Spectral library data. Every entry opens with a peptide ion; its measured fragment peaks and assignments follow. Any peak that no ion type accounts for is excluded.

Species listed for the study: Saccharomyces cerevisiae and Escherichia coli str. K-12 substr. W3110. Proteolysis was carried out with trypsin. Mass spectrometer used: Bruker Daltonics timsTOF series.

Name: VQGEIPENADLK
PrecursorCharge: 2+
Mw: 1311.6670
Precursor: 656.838
mz_array: [228.136, 315.129, 375.224, 393.705, 414.204, 428.212, 509.279, 527.209, 560.311, 607.305, 768.386, 769.367, 786.398, 882.460, 899.479, 1028.526, 1085.544]
intensity_array: [4, 3, 7, 4, 8, 4, 4, 24, 5, 8, 6, 6, 79, 3, 40, 8, 100]
assignment: ["b2", "internal QGE", "y3", "y7++", "b4", "internal QGEI", "b5-H2O", "internal PENAD", "y5", "y11++", "y7-H2O", "y7-NH3", "y7", "y8-NH3", "y8", "y9", "y10"]
Chance of being right: 0.99

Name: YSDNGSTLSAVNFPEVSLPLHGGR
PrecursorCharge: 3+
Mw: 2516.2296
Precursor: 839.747
mz_array: [366.127, 519.177, 624.229, 636.357, 707.265, 749.443, 820.344, 833.741, 836.471, 888.474, 896.987, 907.372, 978.419, 1076.574, 1095.493, 1134.547, 1161.631, 1308.705, 1356.609, 1422.749, 1521.806, 1592.852, 1662.852, 1679.859, 1981.041, 2038.058, 2152.115, 2267.136]
intensity_array: [9, 8, 8, 37, 8, 11, 28, 48, 15, 8, 9, 14, 8, 10, 16, 6, 93, 29, 13, 22, 24, 21, 9, 100, 26, 20, 13, 22]
assignment: ["b3", "b5-H2O", "b6", "y6", "b7-H2O", "y7", "b8-H2O", "prec-H2O+++", "y8", "y17-NH3++", "y17++", "b9-H2O", "b10-H2O", "y21++", "b11", "b22-H2O++", "y11", "y12", "b13", "y13", "y14", "y15", "y16-NH3", "y16", "y19", "y20", "y21", "y22"]
Chance of being right: 0.99